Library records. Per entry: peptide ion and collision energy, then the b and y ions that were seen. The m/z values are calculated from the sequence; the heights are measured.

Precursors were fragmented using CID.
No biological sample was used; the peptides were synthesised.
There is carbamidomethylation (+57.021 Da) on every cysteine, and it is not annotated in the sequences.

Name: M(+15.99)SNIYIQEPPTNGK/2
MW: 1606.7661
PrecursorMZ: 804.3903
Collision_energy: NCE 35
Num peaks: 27
235.0747 20 b2
318.1772 22 y3
349.1176 30 b3
419.2249 6 y4
462.2017 140 b4
492.2614 2 y9++
516.2776 38 y5
613.3304 999 y6
625.2650 116 b5
630.3351 4 y11++
687.3566 10 y12++
730.8726 9 y13++
738.3491 167 b6
742.3730 225 y7
866.4077 118 b7
870.4316 273 y8
983.5156 275 y9
995.4503 563 b8
1092.5031 24 b9
1146.5790 401 y10
1189.5558 4 b10
1259.6631 67 y11
1290.6035 34 b11
1373.7059 29 y12
1404.6464 45 b12
1460.7380 4 y13
1461.6678 9 b13

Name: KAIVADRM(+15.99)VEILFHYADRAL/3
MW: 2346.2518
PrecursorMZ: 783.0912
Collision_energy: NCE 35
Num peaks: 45
242.1681 45 b5++
273.1557 22 y5++
313.2234 47 b3
359.2401 342 y3
412.2918 98 b4
423.2169 539 y7++
451.2498 27 b8++
474.2671 145 y4
483.3289 110 b5
500.7841 136 b9++
545.3042 519 y5
553.2931 253 y9++
565.3054 249 b10++
598.3559 340 b6
609.8351 453 y10++
621.8474 166 b11++
674.3564 243 y11++
678.3894 688 b12++
708.3675 999 y6
723.8906 209 y12++
751.9236 866 b13++
754.4570 167 b7
797.4083 41 y13++
820.4531 386 b14++
845.4265 852 y7
875.4589 62 y14++
901.4924 133 b8
901.9847 133 b15++
932.9724 103 y15++
937.5033 255 b16++
968.4909 205 y16++
992.4948 463 y8
1000.5608 70 b9
1018.0251 91 y17++
1105.5789 130 y9
1108.5858 53 b19++
1110.0857 250 y19++
1129.6034 117 b10
1218.6630 25 y10
1242.6875 51 b11
1347.7056 13 y11
1355.7715 80 b12
1446.7739 8 y12
1502.8400 86 b13
1639.8988 13 b14

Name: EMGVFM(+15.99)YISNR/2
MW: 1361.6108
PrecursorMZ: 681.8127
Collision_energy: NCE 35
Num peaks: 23
261.0904 22 b2
289.1619 83 y2
318.1118 27 b3
376.1939 749 y3
400.1920 39 y6++
417.1802 58 b4
473.7262 192 y7++
489.2780 267 y4
523.2604 32 y8++
551.7711 132 y9++
564.2487 42 b5
617.2914 35 y10++
652.3413 406 y5
711.2841 26 b6
799.3767 411 y6
874.3474 40 b7
946.4451 999 y7
987.4315 142 b8
1045.5135 38 y8
1074.4635 28 b9
1102.5350 156 y9
1188.5063 15 b10
1233.5754 5 y10

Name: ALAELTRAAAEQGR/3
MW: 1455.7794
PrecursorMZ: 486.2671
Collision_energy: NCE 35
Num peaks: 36
175.1190 8 y1
180.6031 1 y3++
185.1284 62 b2
232.1404 15 y2
245.1244 4 y4++
256.1656 18 b3
280.6430 20 y5++
316.1616 11 y6++
351.6801 4 y7++
360.1990 41 y3
378.2242 34 b7++
385.2082 27 b4
413.7427 62 b8++
429.7307 38 y8++
449.2613 118 b9++
480.2545 39 y9++
489.2416 2 y4
498.2922 16 b5
536.7965 85 y10++
549.3011 34 b11++
560.2787 142 y5
599.3399 9 b6
601.3178 105 y11++
613.3304 15 b12++
631.3158 30 y6
636.8364 999 y12++
641.8411 3 b13++
693.3784 8 y13++
702.3529 38 y7
755.4410 8 b7
826.4781 23 b8
858.4540 1 y8
897.5153 17 b9
959.5017 1 y9
968.5524 4 b10
1097.5950 1 b11

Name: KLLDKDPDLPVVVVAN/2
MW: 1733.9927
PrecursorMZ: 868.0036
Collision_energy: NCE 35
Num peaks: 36
303.1663 8 y3
355.2704 16 b3
402.2347 32 y4
463.2531 3 b8++
470.2973 82 b4
501.3031 16 y5
519.7951 16 b9++
568.3215 12 b10++
598.3923 54 b5
600.3715 9 y6
617.8557 81 b11++
633.3586 8 y12++
667.3900 296 b12++
690.8721 15 y13++
697.4243 107 y7
713.4192 196 b6
716.9241 999 b13++
747.4141 14 y14++
766.4583 614 b14++
801.9769 901 b15++
810.4720 167 b7
810.5084 167 y8
925.4989 127 b8
925.5353 127 y9
1022.5881 147 y10
1038.5830 400 b9
1135.6357 17 b10
1137.6150 80 y11
1234.7042 106 b11
1265.7100 66 y12
1333.7726 144 b12
1380.7369 15 y13
1432.8409 46 b13
1493.8210 13 y14
1531.9094 3 b14
1606.9050 7 y15

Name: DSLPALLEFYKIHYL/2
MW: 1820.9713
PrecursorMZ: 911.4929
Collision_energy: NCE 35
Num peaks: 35
295.1652 10 y2
316.1503 4 b3
413.2031 13 b4
432.2242 49 y3
484.2402 23 b5
492.2711 10 y7++
545.3082 38 y4
556.7924 12 y8++
597.3243 36 b6
613.3344 14 y9++
639.3425 12 b11++
669.8765 38 y10++
673.4032 81 y5
705.3950 32 y11++
710.4083 48 b7
753.9214 435 y12++
764.4139 158 b13++
810.4634 77 y13++
836.4665 393 y6
839.4509 63 b8
845.9456 999 b14++
853.9794 251 y14++
983.5349 108 y7
986.5193 17 b9
1112.5775 127 y8
1149.5826 38 b10
1225.6616 144 y9
1277.6776 16 b11
1338.7456 41 y10
1390.7617 121 b12
1409.7827 16 y11
1506.8356 61 y12
1527.8206 30 b13
1619.9196 2 y13
1706.9517 2 y14

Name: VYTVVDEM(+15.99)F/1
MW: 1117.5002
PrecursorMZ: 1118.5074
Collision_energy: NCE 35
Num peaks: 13
313.1216 27 y2
364.1867 59 b3
442.1642 77 y3
463.2551 207 b4
557.1912 225 y4
562.3235 232 b5
656.2596 643 y5
677.3505 218 b6
755.3280 275 y6
806.3931 407 b7
856.3757 407 y7
953.4285 999 b8
1019.4390 34 y8

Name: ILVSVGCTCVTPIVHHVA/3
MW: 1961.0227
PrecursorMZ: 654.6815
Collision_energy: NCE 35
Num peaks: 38
189.1234 1 y2
227.1754 136 b2
232.1242 1 y4++
326.1823 59 y3
326.2438 59 b3
338.2005 2 y6++
386.7269 14 y7++
413.2758 47 b4
437.2507 12 y8++
463.2412 11 y4
512.3442 66 b5
562.3096 10 y5
566.8002 14 y10++
569.3657 13 b6
617.3240 55 y11++
675.3937 5 y6
697.3394 124 y12++
725.8501 897 y13++
729.3964 34 b7
772.4464 47 y7
775.3843 238 y14++
818.9003 999 y15++
818.9311 999 b15++
830.4440 3 b8
873.4941 18 y8
887.4606 8 b16++
924.9766 103 y17++
936.9948 1 b17++
972.5625 4 y9
990.4747 3 b9
1089.5431 4 b10
1132.5931 4 y10
1190.5908 4 b11
1233.6409 1 y11
1393.6715 1 y12
1400.7277 1 b13
1450.6930 1 y13
1549.7614 1 y14

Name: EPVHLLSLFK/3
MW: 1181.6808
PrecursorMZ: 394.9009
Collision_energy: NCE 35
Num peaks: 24
147.1128 3 y1
204.1363 11 y3++
227.1026 1 b2
247.6523 122 y4++
288.6606 1 b5++
294.1812 41 y2
304.1943 5 y5++
326.1711 1 b3
345.2027 1 b6++
360.7364 7 y6++
388.7187 2 b7++
407.2653 61 y3
429.2658 141 y7++
445.2607 11 b8++
463.2299 1 b4
478.8000 15 y8++
494.2973 999 y4
518.7949 1 b9++
527.3264 1 y9++
576.3140 1 b5
607.3813 4 y5
689.3981 1 b6
720.4655 1 y6
889.5142 1 b8

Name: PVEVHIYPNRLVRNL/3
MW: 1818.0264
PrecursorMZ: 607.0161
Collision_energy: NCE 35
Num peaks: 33
197.1284 57 b2
246.1448 5 y2
251.1608 4 y4++
281.6528 1 b5++
326.1711 149 b3
338.1949 5 b6++
402.2459 5 y3
419.7265 6 b7++
425.2395 77 b4
442.7749 10 y7++
468.2529 5 b8++
491.3012 116 y8++
501.3144 10 y4
525.2744 13 b9++
562.2984 87 b5
572.8329 234 y9++
614.3984 15 y5
629.3749 404 y10++
675.3824 69 b6
697.9044 999 y11++
709.4012 13 b12++
747.4386 565 y12++
770.4995 5 y6
787.4517 14 b13++
811.9599 759 y13++
838.4457 24 b7
844.4732 16 b14++
861.4941 240 y14++
884.5425 2 y7
935.4985 3 b8
981.5952 2 y8
1049.5415 1 b9
1144.6586 1 y9